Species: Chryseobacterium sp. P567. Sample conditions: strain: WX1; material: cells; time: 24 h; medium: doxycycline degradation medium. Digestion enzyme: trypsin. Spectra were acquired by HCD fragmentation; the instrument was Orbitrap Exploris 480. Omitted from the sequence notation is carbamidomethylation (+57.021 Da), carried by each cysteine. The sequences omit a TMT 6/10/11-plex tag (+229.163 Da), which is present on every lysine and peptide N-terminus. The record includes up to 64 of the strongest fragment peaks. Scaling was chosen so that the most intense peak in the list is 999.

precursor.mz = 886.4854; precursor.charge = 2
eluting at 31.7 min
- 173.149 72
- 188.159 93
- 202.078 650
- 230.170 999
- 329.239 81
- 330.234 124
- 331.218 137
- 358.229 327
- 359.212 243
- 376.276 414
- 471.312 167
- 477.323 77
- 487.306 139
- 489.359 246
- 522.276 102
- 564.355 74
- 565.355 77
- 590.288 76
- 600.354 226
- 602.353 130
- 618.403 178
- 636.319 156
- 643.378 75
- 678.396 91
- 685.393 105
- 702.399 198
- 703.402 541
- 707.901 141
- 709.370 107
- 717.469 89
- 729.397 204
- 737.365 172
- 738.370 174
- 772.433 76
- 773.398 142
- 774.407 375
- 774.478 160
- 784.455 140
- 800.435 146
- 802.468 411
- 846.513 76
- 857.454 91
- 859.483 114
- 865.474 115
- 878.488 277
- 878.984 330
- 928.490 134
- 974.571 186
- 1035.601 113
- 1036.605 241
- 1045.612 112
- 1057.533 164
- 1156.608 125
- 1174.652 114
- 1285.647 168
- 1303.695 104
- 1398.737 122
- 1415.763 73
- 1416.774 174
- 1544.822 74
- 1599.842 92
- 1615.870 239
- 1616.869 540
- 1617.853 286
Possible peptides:
1. EYNTPFLNSTK	0.90
Intensity explained: 22%
Observed mass: 1770.956 Da
Residues the ladder does not order: P5-L7
Fragment annotation: 230.170 (whole tag) | 331.218 (a1) | 359.212 (b1) | 376.276 (y1) | 477.323 (y2) | 522.276 (b2) | 564.355 (y3) | 636.319 (b3) | 678.396 (y4) | 709.370 (a4) | 737.365 (b4) | 1035.601 (y7)